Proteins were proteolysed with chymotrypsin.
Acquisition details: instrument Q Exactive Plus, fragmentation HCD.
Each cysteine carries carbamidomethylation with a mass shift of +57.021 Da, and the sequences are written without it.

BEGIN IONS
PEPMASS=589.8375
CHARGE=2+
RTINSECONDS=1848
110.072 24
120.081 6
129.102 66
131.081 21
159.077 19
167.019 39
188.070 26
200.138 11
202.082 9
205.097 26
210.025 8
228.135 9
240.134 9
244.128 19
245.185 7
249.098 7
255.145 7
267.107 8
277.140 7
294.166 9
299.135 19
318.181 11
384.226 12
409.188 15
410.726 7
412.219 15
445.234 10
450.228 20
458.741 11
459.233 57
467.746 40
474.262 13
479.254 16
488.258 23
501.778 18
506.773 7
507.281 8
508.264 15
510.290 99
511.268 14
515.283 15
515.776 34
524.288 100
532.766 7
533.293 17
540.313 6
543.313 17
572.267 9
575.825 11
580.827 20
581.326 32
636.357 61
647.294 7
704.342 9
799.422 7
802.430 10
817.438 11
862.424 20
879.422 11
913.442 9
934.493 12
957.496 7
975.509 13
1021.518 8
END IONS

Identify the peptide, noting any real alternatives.
HRDVKPSNIL
Probability correct: 0.99

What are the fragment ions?
imm H (110.072); internal NI-CO (200.138); internal SN (202.082); internal NI (228.135); y2 (245.185); b2-NH3 (277.140); b2 (294.166); internal PSN (299.135); b3 (409.188); b7^2 (410.726); internal PSNI (412.219); b8-H2O^2 (458.741); b8-NH3^2 (459.233); b8^2 (467.746); b4 (508.264); b9-H2O^2 (515.283); b9-NH3^2 (515.776); b9^2 (524.288); y5 (543.313); prec-H2O^2 (580.827); prec-NH3^2 (581.326); b5 (636.357); b7-H2O (802.430); b8 (934.493)

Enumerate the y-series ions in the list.
y2 and y5.